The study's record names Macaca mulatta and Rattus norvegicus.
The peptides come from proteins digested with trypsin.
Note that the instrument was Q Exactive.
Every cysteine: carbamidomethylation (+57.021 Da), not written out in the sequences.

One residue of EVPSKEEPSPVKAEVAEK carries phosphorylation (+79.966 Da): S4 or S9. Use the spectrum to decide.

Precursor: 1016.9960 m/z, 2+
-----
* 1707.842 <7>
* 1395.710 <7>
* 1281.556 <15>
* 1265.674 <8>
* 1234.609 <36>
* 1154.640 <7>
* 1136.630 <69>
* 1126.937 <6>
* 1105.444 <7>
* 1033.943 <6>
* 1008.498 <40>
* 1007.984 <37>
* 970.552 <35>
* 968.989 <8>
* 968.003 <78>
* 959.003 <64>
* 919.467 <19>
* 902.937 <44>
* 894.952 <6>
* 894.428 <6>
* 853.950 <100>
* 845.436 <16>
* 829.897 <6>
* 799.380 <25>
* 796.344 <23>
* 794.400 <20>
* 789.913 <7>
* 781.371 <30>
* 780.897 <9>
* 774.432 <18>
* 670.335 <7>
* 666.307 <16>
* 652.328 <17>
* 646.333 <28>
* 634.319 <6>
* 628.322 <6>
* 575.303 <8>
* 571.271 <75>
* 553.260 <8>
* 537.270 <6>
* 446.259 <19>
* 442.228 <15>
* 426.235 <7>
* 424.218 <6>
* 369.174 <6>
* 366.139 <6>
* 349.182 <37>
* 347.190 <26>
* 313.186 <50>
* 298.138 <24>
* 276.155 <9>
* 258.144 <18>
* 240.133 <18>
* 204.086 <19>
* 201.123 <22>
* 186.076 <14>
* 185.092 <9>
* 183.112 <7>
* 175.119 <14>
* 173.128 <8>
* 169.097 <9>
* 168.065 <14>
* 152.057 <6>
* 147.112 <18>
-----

The residue carrying it is S9: EVPSKEEPS[Phospho]PVKAEVAEK. The site that agrees with b(6) at 670.335, b(7) at 799.380 and y(11) at 1234.609 is S9 and not S4.

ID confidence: confident
Interpreted peaks:
* 147.11 = y(1)
* 185.09 = PS internal
* 201.12 = a(2)
* 258.14 = y(2)-H2O
* 276.16 = y(2)
* 313.19 = PSK internal
* 347.19 = y(3)
* 442.23 = PSKE internal
* 446.26 = y(4)
* 571.27 = PSKEE internal
* 575.30 = y(5)
* 628.32 = y(6)-H2O
* 646.33 = y(6)
* 652.33 = b(6)-H2O
* 670.34 = b(6)
* 774.43 = y(7)
* 781.37 = b(7)-H2O
* 799.38 = b(7)
* 853.95 = y(16)-H3PO4++
* 894.43 = y(16)-NH3++
* 894.95 = b(17)-H3PO4++
* 902.94 = y(16)++
* 968.00 = precursor-H3PO4++
* 970.55 = y(9)
* 1007.98 = precursor-H2O++
* 1136.63 = y(11)-H3PO4
* 1234.61 = y(11)
* 1265.67 = y(12)-H3PO4